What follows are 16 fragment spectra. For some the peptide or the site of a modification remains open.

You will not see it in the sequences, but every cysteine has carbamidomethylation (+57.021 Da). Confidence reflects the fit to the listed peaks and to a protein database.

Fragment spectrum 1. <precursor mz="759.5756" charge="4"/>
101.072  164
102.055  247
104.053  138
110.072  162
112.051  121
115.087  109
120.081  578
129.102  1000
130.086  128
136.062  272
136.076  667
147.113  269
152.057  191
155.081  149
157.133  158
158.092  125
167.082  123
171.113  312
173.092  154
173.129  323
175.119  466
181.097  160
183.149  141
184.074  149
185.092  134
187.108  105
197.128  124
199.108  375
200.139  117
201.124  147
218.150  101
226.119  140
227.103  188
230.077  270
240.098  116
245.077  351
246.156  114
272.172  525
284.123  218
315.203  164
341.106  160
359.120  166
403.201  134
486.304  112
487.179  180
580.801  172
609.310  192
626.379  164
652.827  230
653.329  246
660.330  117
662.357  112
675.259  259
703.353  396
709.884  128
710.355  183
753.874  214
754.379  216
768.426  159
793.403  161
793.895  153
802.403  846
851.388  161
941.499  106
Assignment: GGDEQPEGFEDATPTTSGPSSGHS[+79.9663]PTRPR via the M+1 peak (45%); or GGDEQPEGFEDATPTTSGPS[+79.9663]SGHSPTRPR via the M+1 peak (25%); or GGDEQPEGFEDATPTTSGPSS[+79.9663]GHSPTRPR via the M+1 peak (15%); or another sequence or form (15%)
Localization is not certain.
Species: Neurospora crassa; Precursor neutral mass: 3034.273 Da (M+1 peak)
Identified fragments, assuming the first: y16-H3PO4++ (802.403) | imm(F) (120.081) | y2 (272.172) | y1 (175.119) | y14-H3PO4++ (703.353) | b3 (230.077) | int. PEGFED (675.259) | imm(E) (102.055) | y13-H3PO4++ iso1 (653.329) | y13-H3PO4++ (652.827) | int. PEG (284.123) | y15-H3PO4++ iso1 (754.379) | y15-H3PO4++ (753.874) | y12-H3PO4++ (609.310) | b5 (487.179) | y11-H3PO4++ (580.801) | b4 (359.120) | y5 (626.379) | imm(Q) (101.072) | imm(H) (110.072) | y16++ (851.388) | b4-H2O (341.106) | y1-NH3 (158.092)

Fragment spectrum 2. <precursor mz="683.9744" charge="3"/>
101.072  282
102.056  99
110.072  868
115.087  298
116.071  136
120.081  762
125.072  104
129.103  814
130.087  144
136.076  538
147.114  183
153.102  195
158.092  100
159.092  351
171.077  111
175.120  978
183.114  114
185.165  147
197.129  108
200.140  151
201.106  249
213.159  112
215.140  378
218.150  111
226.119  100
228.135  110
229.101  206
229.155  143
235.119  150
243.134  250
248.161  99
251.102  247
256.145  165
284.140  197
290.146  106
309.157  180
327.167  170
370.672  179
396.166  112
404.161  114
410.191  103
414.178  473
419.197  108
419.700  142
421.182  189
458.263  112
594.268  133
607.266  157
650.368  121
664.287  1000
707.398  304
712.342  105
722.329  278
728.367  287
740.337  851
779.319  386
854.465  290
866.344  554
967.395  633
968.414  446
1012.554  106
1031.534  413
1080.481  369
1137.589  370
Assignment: FEHPTQPMLTSDGWMDR via the M+2 peak (99%)
Explained intensity: 62%; Species: Neurospora crassa; Precursor neutral mass: 2048.901 Da (M+2 peak)
Identified fragments: y5 (664.287) | y1 (175.120) | imm(H) (110.072) | b6 (740.337) | imm(F) (120.081) | y8 (967.395) | y7 (866.344) | b3 (414.178) | y6 (779.319) | int. LT (215.140) | y9 (1080.481) | imm(W) (159.092) | imm(Q) (101.072) | b6-H2O (722.329) | int. PM-CO (201.106) | int. PM (229.101) | y3 (421.182) | int. PTQ-H2O (309.157) | b6++ (370.672) | int. PTQ (327.167) | y4 (607.266) | int. HP (235.119) | b7++ iso1 (419.700) | b5-H2O (594.268) | y3-NH3 (404.161) | b3-H2O (396.166) | b7++ (419.197) | int. LT-H2O (197.129) | y2 (290.146) | a6 (712.342) | b7-H2O++ (410.191) | y1-NH3 (158.092) | int. QP (226.119) | imm(E) (102.056)

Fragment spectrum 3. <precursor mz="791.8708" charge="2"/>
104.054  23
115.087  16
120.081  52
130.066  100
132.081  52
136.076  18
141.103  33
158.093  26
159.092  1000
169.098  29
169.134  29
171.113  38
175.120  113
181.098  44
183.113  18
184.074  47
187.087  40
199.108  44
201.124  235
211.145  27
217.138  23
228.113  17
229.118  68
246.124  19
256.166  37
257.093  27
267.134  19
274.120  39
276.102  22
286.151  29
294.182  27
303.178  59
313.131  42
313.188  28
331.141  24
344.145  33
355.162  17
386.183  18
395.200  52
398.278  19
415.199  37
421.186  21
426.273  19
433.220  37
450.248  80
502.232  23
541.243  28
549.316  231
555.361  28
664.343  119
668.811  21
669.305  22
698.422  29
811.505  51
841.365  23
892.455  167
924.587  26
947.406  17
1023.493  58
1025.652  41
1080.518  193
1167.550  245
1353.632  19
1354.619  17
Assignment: DLWSGMVEDVFGAR via the M+1 peak (99%)
Explained intensity: 73%; Species: Neurospora crassa; Precursor neutral mass: 1581.727 Da (M+1 peak)
Identified fragments: imm(W) (159.092) | y11 (1167.550) | a2 (201.124) | y5 (549.316) | y10 (1080.518) | y8 (892.455) | y6 (664.343) | y1 (175.120) | y4 (450.248) | b2 (229.118) | y3 (303.178) | y9 (1023.493) | imm(F) (120.081) | int. WSG-H2O (313.131) | int. WS (274.120) | b3 (415.199) | y4-NH3 (433.220) | int. VED (344.145) | y3-NH3 (286.151) | b5-H2O (541.243) | y1-NH3 (158.093) | int. WSG (331.141) | imm(M) (104.054) | b4 (502.232) | int. SGM (276.102) | y12-NH3++ (668.811) | y12 (1353.632) | int. WS-CO (246.124)

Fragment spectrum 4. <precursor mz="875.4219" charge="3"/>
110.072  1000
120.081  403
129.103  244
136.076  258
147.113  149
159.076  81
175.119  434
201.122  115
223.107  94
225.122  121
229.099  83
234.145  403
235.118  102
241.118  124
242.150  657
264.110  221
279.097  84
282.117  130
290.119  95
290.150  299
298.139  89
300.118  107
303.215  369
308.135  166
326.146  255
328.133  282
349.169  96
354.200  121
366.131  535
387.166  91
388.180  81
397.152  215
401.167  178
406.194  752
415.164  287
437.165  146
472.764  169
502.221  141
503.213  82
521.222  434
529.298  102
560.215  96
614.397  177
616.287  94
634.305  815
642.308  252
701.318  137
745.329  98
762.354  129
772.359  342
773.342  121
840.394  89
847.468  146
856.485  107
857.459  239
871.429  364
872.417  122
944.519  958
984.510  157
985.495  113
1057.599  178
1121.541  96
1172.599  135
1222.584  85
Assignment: STHPSDLSTAGEAFTHLVAAQPDDR via the M+1 peak (90%)
Explained intensity: 31%; Species: Neurospora crassa; Precursor neutral mass: 2623.244 Da (M+1 peak)
Identified fragments: imm(H) (110.072) | int. VAA (242.150) | y1 (175.119) | imm(F) (120.081) | y8 (871.429) | y7 (772.359) | y2 (290.150) | b3 (326.146) | b3-H2O (308.135) | y9 (984.510) | y4 (502.221) | y6 (701.318) | int. PSD (300.118) | y3-H2O (387.166)

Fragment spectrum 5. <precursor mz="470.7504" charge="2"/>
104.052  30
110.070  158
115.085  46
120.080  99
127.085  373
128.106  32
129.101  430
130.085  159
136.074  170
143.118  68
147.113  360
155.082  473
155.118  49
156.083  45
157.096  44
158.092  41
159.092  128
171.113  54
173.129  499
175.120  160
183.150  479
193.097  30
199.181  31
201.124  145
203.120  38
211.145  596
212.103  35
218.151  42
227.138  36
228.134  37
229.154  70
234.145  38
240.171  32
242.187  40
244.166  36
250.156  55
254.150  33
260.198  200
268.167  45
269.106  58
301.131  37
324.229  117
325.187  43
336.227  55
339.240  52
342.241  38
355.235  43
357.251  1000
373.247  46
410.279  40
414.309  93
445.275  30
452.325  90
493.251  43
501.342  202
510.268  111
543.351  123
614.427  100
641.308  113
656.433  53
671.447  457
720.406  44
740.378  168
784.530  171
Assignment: SIVMTYAR (60%); or another sequence or form (40%)
Precursor neutral mass: 939.486 Da
Identified fragments: a2 (173.129) | imm(Y) (136.074) | y6 (740.378) | y1 (175.120) | b2 (201.124) | y5 (641.308) | y4 (510.268) | y1-NH3 (158.092) | imm(M) (104.052)

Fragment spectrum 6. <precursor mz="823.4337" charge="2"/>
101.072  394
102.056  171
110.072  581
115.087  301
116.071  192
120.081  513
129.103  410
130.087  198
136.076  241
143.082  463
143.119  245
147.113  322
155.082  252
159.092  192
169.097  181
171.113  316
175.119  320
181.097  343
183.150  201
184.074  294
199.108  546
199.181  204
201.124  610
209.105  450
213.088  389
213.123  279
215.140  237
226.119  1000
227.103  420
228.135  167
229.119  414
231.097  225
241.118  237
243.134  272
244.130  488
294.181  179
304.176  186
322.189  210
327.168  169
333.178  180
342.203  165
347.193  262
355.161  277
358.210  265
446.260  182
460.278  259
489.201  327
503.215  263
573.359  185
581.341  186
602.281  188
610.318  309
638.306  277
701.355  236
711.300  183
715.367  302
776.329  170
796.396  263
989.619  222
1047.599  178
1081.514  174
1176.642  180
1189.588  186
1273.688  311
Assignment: AATEPEFDIVIIGE[+14.0157]K (85%); or another sequence or form (15%)
Explained intensity: 34%; Species: Neurospora crassa; Precursor neutral mass: 1644.853 Da
Identified fragments: b3-H2O (226.119) | imm(F) (120.081) | b3 (244.130) | b2 (143.082) | y1-H2O (129.103) | int. PEFD (489.201) | y1 (147.113) | a2 (115.087) | b4-H2O (355.161) | int. EPEF (503.215) | y3 (347.193) | y4 (460.278) | int. PEFDIV (701.355) | y1-NH3 (130.087) | int. PEFDI (602.281) | y5 (573.359) | y10 (1176.642) | y9 (1047.599) | imm(E) (102.056)

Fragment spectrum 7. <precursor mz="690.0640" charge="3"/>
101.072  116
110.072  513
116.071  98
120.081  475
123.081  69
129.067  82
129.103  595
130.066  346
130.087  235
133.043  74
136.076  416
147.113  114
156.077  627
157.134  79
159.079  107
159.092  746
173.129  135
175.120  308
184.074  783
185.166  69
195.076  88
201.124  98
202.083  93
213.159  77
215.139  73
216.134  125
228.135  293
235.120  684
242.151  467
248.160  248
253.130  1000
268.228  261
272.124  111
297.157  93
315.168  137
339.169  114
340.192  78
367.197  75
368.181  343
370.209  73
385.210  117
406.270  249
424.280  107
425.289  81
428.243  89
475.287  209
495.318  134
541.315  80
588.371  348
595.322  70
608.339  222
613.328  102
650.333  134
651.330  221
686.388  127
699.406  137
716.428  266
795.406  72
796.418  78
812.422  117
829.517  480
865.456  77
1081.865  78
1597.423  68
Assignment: QE[+14.0157]LLQWINSLLQLNLTK (90%)
Explained intensity: 35%; Species: Neurospora crassa; Precursor neutral mass: 2067.170 Da
Identified fragments: imm(W) (159.092) | y1-H2O (129.103) | y7 (829.517) | y5 (588.371) | b3-NH3 (368.181) | y6 (716.428) | y2 (248.160) | y1-NH3 (130.087) | b5-H2O (608.339) | y4 (475.287) | y6-NH3 (699.406) | int. INS (315.168) | b3 (385.210) | b6 (812.422) | a1 (101.072) | y1 (147.113) | b2 (272.124) | y2-NH3++ (116.071) | int. INS-H2O (297.157) | int. LLQW (541.315) | b3-H2O (367.197) | b6-NH3 (795.406)

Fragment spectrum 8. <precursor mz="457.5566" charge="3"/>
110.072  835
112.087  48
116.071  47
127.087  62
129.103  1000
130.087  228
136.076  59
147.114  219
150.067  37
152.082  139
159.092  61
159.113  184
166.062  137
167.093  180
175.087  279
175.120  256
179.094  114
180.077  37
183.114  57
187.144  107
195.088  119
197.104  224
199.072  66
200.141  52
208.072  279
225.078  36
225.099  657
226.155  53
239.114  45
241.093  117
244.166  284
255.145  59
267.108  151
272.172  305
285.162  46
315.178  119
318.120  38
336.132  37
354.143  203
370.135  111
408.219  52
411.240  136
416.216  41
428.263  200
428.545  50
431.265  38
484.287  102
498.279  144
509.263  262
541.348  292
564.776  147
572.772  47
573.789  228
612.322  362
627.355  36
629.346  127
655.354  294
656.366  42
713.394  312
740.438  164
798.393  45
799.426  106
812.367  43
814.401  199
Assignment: SHESVW[+15.9949]NSRPR (75%); or another sequence or form (25%)
Precursor neutral mass: 1369.648 Da
Identified fragments: imm(H) (110.072) | b2 (225.099) | y5-NH3 (612.322) | y2 (272.172) | y8++ (509.263) | y1 (175.120) | y9++ (573.789) | a2 (197.104) | b3 (354.143) | y6-NH3 (814.401) | int. HE (267.108) | y9-H2O++ (564.776) | y4-NH3 (498.279) | y5 (629.346) | y5++ (315.178) | imm(W) (159.092) | y2-NH3 (255.145) | y10+++ (428.545) | imm(R-NH3) (112.087) | int. HE-CO (239.114) | y6++ (416.216) | b3-H2O (336.132)

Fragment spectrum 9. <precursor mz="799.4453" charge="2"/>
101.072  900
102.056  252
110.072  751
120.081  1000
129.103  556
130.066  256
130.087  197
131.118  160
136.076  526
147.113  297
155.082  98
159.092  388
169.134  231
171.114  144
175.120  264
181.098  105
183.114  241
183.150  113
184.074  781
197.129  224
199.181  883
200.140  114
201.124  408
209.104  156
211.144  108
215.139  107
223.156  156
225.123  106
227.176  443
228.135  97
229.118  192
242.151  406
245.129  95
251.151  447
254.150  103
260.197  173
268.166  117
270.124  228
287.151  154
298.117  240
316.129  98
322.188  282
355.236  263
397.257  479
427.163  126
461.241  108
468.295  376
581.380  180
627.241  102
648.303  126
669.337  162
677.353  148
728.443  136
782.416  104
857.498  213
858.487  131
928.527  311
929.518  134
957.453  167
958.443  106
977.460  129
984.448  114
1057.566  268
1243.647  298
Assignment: unknown
Precursor neutral mass: 1596.876 Da

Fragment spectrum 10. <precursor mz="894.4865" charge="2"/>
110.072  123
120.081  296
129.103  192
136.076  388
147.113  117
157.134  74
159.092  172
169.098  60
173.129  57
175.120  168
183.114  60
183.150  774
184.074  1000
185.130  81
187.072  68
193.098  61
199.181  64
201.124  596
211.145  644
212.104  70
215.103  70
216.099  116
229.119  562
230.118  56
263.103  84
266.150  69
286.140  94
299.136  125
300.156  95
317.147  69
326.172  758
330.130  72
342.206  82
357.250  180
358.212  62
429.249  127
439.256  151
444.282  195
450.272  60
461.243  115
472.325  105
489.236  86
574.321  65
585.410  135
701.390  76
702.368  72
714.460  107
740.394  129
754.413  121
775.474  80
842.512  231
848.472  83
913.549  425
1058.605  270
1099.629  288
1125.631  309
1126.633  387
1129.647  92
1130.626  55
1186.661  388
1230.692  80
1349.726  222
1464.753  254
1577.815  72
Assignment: unknown
Precursor neutral mass: 1786.958 Da

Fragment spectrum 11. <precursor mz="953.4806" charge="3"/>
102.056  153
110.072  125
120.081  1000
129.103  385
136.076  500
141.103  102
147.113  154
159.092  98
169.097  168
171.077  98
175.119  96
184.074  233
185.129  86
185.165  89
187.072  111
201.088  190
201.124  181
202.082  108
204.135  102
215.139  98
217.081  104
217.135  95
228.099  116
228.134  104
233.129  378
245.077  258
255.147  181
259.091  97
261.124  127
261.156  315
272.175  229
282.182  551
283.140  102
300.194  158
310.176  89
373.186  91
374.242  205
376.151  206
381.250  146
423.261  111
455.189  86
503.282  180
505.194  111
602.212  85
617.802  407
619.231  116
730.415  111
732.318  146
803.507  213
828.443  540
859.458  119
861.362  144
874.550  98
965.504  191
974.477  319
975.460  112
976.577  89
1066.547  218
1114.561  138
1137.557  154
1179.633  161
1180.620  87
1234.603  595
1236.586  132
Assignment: GGSVNGFTLDQGVGEFILTHPNMTIPR via the M+1 peak (50%); or GGSVN[+0.9840]GFTLDQGVGEFILTHPNMTIPR (40%)
A deamidated peptide is hard to tell from a heavier isotope of the unmodified one.
Species: Neurospora crassa; Precursor neutral mass: 2857.420 Da (M+1 peak)
Identified fragments, assuming the first: imm(F) (120.081) | y7 (828.443) | b3-H2O (184.074) | y2 (272.175) | y9 (1066.547) | int. FIL (374.242) | y8 (965.504) | y2-NH3 (255.147) | y10 (1179.633) | imm(E) (102.056) | imm(H) (110.072) | b3 (202.082) | b4-H2O (283.140) | y1 (175.119) | b6-NH3 (455.189)

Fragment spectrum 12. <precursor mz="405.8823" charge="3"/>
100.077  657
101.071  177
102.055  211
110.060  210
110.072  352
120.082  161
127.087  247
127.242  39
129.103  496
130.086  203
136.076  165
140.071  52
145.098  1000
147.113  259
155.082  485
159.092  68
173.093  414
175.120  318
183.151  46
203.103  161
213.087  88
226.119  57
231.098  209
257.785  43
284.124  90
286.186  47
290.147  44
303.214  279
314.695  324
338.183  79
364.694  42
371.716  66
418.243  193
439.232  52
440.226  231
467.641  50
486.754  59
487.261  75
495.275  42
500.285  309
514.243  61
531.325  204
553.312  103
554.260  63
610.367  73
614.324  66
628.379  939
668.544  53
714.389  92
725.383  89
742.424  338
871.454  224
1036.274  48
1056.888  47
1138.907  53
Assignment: ATATENPLDRK (99%)
Explained intensity: 61%; Species: Neurospora crassa; Precursor neutral mass: 1214.625 Da
Identified fragments: a2 (145.098) | y5 (628.379) | y1-H2O (129.103) | b2-H2O (155.082) | b2 (173.093) | y6 (742.424) | y5++ (314.695) | y2 (303.214) | y1 (147.113) | y7 (871.454) | imm(E) (102.055) | int. TE (231.098) | y4 (531.325) | y1-NH3 (130.086) | y3 (418.243) | int. TE-CO (203.103) | y6-NH3 (725.383) | int. TE-H2O (213.087) | y5-H2O (610.367) | y6++ (371.716) | y8++ (486.754) | b3-H2O (226.119) | y2-NH3 (286.186)

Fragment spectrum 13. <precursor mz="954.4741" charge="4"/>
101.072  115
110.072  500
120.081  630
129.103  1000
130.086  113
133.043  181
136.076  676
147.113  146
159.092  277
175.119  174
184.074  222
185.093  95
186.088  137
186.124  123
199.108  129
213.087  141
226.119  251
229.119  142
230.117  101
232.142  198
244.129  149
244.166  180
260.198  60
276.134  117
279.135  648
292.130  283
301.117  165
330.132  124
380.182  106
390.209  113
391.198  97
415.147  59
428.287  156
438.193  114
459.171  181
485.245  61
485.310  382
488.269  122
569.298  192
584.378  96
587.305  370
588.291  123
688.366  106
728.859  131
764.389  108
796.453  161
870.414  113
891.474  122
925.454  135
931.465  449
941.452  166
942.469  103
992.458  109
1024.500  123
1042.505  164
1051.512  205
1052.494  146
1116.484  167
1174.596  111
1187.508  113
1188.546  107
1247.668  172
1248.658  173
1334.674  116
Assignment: GKLPEGANVYLCPATLRPETM[+15.9949]YGQVCCFVGPALK via the M+2 peak (50%); or GKLPEGAN[+0.9840]VYLCPATLRPETM[+15.9949]YGQVCCFVGPALK via the M+1 peak (5%); or another sequence or form (45%)
A deamidated peptide is hard to tell from a heavier isotope of the unmodified one.
Precursor neutral mass: 3813.867 Da (M+2 peak)
Identified fragments, assuming the first: y1-H2O (129.103) | imm(Y) (136.076) | imm(F) (120.081) | y5 (485.310) | int. GPA (226.119) | y9 (1051.512) | imm(C(cam)) (133.043) | y4 (428.287) | y1 (147.113) | b2 (186.124) | y8 (891.474) | imm(Q) (101.072) | y1-NH3 (130.086) | y6 (584.378) | y2 (260.198)

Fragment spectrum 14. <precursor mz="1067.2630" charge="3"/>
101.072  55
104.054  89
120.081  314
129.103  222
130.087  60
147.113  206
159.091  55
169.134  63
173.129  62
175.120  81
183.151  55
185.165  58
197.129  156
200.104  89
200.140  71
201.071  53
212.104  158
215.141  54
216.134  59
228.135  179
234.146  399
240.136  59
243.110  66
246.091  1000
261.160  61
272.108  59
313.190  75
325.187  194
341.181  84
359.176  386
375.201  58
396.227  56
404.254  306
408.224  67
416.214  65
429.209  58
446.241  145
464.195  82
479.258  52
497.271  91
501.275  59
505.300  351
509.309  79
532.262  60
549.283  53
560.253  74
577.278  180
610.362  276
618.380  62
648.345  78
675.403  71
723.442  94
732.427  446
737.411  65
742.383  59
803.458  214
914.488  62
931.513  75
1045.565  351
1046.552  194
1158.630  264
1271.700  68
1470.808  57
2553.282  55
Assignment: MNIFAPNLTALIGSLTAAQLLNQAGGLTGLSK via the M+1 peak (85%); or another sequence or form (15%)
Explained intensity: 77%; Species: Neurospora crassa; Precursor neutral mass: 3198.767 Da (M+1 peak)
Identified fragments: b2 (246.091) | y8 (732.427) | y2 (234.146) | b3 (359.176) | y11 (1045.565) | y5 (505.300) | imm(F) (120.081) | y4 (404.254) | y12 (1158.630) | y1-H2O (129.103) | y9 (803.458) | y1 (147.113) | int. PNL (325.187) | b5 (577.278) | int. NI (228.135) | int. PN (212.104) | int. LT-H2O (197.129) | int. NIFA (446.241) | int. PNLTA (497.271) | int. AQ (200.104) | imm(M) (104.054) | y10 (931.513) | int. AQL (313.190) | b5-NH3 (560.253) | int. NI-CO (200.140) | y7 (675.403) | int. NQ (243.110) | y10-NH3 (914.488) | y6 (618.380) | int. IF (261.160) | y1-NH3 (130.087) | y2-H2O (216.134) | int. NIF (375.201) | y15 (1470.808) | int. APNL (396.227) | imm(Q) (101.072) | int. LT (215.141) | a5 (549.283)

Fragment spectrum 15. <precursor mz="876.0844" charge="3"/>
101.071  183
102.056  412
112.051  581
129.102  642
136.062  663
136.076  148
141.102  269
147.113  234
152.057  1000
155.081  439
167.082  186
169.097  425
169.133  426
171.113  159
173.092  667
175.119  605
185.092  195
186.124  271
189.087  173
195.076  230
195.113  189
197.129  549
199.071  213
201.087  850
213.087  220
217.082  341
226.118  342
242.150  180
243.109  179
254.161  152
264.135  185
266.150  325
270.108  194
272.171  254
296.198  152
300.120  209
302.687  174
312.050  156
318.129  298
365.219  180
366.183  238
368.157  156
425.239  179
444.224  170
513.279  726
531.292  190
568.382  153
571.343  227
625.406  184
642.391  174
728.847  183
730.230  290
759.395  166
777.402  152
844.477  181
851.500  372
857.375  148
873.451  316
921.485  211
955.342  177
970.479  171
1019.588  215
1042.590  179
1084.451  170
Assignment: AESETPAPVVEAEES[+79.9663]PAPEGPPVKK via the M+1 peak (90%)
Explained intensity: 23%; Species: Neurospora crassa; Precursor neutral mass: 2625.231 Da (M+1 peak)
Identified fragments: b2 (201.087) | a2 (173.092) | y1-H2O (129.102) | imm(E) (102.056) | y8 (851.500) | y1 (147.113) | y10 (1019.588) | y18-H3PO4++ (921.485) | b3-H2O (270.108) | y6 (625.406) | y18++ (970.479) | y5 (568.382)

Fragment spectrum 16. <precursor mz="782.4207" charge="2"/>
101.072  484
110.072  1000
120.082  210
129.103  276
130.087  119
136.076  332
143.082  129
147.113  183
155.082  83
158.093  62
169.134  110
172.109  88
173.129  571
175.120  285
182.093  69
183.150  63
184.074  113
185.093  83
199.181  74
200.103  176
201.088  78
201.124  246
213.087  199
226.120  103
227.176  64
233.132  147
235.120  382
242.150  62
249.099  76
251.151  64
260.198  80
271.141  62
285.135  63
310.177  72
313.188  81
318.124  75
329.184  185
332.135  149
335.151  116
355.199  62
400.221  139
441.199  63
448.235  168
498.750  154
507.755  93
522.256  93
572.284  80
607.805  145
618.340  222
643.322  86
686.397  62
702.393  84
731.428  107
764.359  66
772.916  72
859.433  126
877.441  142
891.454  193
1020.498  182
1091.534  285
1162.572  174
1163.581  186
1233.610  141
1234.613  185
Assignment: HPDIDSVIHFAALK via the M+1 peak (85%); or another sequence or form (15%)
Explained intensity: 34%; Species: Neurospora crassa; Precursor neutral mass: 1562.827 Da (M+1 peak)
Identified fragments: imm(H) (110.072) | b2 (235.120) | y1-H2O (129.103) | imm(F) (120.082) | y1 (147.113) | b9-H2O++ (498.750) | b3-H2O (332.135) | b11-H2O++ (607.805) | b8 (877.441) | b8-H2O (859.433) | y1-NH3 (130.087) | b9++ (507.755) | b12-H2O++ (643.322) | y2 (260.198) | b10-H2O++ (572.284) | precursor-H2O++ (772.916) | b7 (764.359) | int. PDID (441.199) | y6 (686.397)

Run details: Sample origin: Neurospora crassa. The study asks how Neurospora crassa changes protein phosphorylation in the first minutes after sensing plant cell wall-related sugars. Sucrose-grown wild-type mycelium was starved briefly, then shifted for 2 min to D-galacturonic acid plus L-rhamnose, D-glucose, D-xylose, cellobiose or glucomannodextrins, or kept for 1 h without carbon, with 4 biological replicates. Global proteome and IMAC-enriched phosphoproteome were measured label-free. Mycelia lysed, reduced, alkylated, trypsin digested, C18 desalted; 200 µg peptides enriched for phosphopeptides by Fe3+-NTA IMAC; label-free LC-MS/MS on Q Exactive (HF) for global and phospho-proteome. Proteolytic enzyme: trypsin.